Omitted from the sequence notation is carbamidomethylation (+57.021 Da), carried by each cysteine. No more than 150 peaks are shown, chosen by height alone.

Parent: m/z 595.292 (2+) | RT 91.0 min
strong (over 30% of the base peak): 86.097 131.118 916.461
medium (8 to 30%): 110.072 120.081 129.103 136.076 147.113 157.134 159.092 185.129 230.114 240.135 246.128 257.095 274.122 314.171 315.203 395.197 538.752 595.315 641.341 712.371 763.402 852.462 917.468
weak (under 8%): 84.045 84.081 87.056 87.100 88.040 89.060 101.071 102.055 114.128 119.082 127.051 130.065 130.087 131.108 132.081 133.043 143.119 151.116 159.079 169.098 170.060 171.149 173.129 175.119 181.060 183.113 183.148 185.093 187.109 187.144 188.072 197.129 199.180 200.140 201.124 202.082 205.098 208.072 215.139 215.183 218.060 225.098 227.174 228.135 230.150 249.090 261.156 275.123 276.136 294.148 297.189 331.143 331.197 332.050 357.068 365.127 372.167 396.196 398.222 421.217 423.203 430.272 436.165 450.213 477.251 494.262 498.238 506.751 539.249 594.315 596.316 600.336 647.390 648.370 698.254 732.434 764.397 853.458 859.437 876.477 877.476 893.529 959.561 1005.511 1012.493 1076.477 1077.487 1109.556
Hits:
#1 LCGFAFVTM(+15.99)K (almost certain)
Modifications: oxidation on M9
Share of listed intensity explained: 48%
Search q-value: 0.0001
From protein: Nucleolar protein 4 (NOP4, P37838)
Location: 187-196
Organism: Saccharomyces cerevisiae
Observed mass: 1188.569 Da
Order not shown by the fragments: A5-F6
Matched peaks: 86.097 = imm(L/I) | 916.461 = y8+ | 852.462 = y8-CH4SO+ | 274.122 = b2+ | 395.197 = y3+ | 120.081 = imm(F) | 129.103 = y1-H2O+ | 147.113 = y1+ | 917.468 = y8+ isotope | 712.371 = y6+ | 246.128 = a2+ | 538.752 = y9++ | 84.081 = imm(K-NH3) | 365.127 = CGF internal | 331.143 = b3+ | 294.148 = y2+ | 853.458 = y8-CH4SO+ isotope | 494.262 = y4+ | 648.370 = y6-CH4SO+ | 1012.493 = y9-CH4SO+ | 133.043 = imm(C(cam)) | 130.087 = y1-NH3+ | 331.197 = y3-CH4SO+ | 436.165 = CGFA internal | 87.100 = imm(L/I) isotope | 539.249 = y9++ isotope | 396.196 = y3+ isotope | 859.437 = y7+ | 276.136 = y2-H2O+ | 506.751 = y9-CH4SO++ | 230.150 = y2-CH4SO+ | 421.217 = y7-H2O++ | 423.203 = GFAF internal | 275.123 = b2+ isotope

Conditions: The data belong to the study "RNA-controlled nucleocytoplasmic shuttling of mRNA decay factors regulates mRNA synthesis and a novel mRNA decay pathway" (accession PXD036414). Material from Saccharomyces cerevisiae was analysed. Conditions of this sample: treatment: anti-FLAG pull-down (bait Xrn1-FLAG); extract: SDS-PAGE in-gel tryptic digest. Protease: trypsin. Acquisition details: instrument Q Exactive, fragmentation HCD.